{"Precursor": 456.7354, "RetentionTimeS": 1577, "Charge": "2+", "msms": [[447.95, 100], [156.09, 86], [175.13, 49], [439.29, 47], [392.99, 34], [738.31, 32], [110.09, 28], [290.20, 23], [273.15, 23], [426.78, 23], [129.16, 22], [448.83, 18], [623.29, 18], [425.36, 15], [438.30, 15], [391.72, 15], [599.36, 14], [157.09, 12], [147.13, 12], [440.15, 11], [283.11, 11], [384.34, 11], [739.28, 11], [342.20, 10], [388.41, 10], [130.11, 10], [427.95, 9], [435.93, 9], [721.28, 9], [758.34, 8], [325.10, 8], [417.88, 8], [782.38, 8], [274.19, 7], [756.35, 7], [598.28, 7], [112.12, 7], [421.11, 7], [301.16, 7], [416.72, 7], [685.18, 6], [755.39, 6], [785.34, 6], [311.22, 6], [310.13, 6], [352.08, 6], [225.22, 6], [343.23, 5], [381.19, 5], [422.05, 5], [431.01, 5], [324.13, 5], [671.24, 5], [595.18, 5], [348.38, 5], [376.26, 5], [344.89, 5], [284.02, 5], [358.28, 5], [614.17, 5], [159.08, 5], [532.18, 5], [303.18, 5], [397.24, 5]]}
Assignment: RTLDHDR
Chance of being right: 45%
Alternative assignments: RIHSEDR 25%; HSRLEDR 15%
Different peptides fit this precursor.
Precursor neutral mass: 911.456 Da
Labelled peaks, taking the likeliest candidate:
prec-H2O++	447.95
y1	175.13
b6	738.31
Imm-H	110.09
y2	290.20
y2-NH3	273.15
a1	129.16
b5	623.29
b6-NH3	721.28
y6	756.35

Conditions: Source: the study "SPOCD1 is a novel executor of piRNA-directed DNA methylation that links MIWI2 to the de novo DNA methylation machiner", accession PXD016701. Material from Mus musculus was analysed. Recorded for this sample: material: foetal testis; time: embryonic day 16.5; genotype: Spocd1 HA-tagged (Spocd1HA/+); treatment: benzonase; extract: anti-HA immunoprecipitation. Cleaved with trypsin. The mass spectrometer used was Orbitrap Fusion Lumos, with HCD as the fragmentation method. Fragment masses are of low resolution, good to about 0.5 m/z.